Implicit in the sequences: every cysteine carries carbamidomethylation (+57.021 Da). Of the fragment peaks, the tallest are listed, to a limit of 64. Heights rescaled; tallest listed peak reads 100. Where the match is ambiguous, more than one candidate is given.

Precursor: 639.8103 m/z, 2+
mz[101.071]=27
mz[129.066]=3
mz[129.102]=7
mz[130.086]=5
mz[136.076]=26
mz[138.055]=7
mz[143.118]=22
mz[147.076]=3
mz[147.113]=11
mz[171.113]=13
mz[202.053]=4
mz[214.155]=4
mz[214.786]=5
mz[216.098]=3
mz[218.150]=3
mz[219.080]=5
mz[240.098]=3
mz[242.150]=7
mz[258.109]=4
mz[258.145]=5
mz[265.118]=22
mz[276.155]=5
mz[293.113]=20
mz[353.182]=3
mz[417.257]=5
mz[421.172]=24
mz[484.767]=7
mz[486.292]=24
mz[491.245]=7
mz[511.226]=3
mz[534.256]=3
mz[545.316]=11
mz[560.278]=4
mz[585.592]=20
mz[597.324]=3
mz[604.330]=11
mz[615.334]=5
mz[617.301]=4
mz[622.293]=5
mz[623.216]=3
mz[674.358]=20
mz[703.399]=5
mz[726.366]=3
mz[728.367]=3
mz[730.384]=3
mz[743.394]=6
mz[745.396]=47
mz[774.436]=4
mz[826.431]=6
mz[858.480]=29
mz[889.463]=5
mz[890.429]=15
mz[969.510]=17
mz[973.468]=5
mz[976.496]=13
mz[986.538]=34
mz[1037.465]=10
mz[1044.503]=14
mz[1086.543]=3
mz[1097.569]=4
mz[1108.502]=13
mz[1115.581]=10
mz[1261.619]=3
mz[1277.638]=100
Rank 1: SSQSDAVIASDAK (good, 90%)
Mods: none
Explained intensity: 14%
From protein: Essential for potexvirus accumulation 1 (NbEXA1, A0A679AK42)
Position in protein: 1156-1168
Neutral mass: 1277.606 Da
Residues the ladder does not order: S1-Q3, A9-D11
Fragment assignments:
mz,ion
147.113,y1
218.150,y2
491.245,y5
604.330,y6
703.399,y7
774.436,y8
889.463,y9
976.496,y10
129.102,y1-18
130.086,y1-17
1086.543,y11-18
147.076,a2
101.071,imm. Q

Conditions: Sample origin: Nicotiana benthamiana. Sample conditions: material: leaf; extract: streptavidin-enriched biotinylated proteins; treatment: biotin labelling; method: Q Exactive HF, top7; pooled peak list. The sample was digested using trypsin. Multiply charged fragments may be listed at their singly charged m/z, since the data were charge-deconvoluted.